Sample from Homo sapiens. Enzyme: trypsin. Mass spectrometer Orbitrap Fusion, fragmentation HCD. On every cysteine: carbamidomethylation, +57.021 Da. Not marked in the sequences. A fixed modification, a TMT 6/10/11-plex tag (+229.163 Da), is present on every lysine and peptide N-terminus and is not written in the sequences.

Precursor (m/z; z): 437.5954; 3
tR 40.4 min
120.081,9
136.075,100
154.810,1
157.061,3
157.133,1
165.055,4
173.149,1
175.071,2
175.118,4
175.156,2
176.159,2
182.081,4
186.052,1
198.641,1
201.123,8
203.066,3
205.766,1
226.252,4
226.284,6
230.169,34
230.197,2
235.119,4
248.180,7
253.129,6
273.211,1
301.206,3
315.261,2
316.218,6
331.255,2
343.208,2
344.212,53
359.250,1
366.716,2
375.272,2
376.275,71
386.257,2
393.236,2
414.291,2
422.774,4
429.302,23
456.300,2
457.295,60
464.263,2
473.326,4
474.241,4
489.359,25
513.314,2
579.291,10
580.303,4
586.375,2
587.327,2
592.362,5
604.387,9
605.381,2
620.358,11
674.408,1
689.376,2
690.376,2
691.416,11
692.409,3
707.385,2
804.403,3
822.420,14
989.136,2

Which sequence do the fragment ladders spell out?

The precursor at m/z 437.5954 with charge 3+ has a neutral mass of 1309.764 Da.

y ions in order from the C-terminus, measured from water plus a proton (19.018):
y1 376.275: +357.257 = K(+229.16)
y2 489.359: +113.084 = L/I
y3 604.387: +115.028 = D
y4 691.416: +87.029 = S
Difference between MH+ and the last y ion: 619.36 = an open gap

The b ladder begins at 1.007 (a proton) and is read from the N-terminus:
b1 344.212: +343.205 = N with the terminal +229.16
b2 457.295: +113.083 = L/I
b3 620.358: +163.063 = Y
b4 707.385: +87.027 = S
b5 822.420: +115.035 = D
Last b ion to whole peptide (MH+, less water): 470.34 = a gap consistent with K(+229.16) + L/I

Matched peptide: NLYSDLK. Calculated mass: 1309.765 Da. Note that the steps do not separate L from I.

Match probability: 99%
Peak identities: 136.075 -> imm Y, 175.071 -> int SD-CO, 203.066 -> int SD, 230.169 -> cleaved tag, 316.218 -> a1, 344.212 -> b1, 359.250 -> y1-NH3, 376.275 -> y1, 429.302 -> a2, 457.295 -> b2, 489.359 -> y2, 586.375 -> y3-H2O, 592.362 -> a3, 604.387 -> y3, 620.358 -> b3, 689.376 -> b4-H2O, 691.416 -> y4, 707.385 -> b4, 804.403 -> b5-H2O, 822.420 -> b5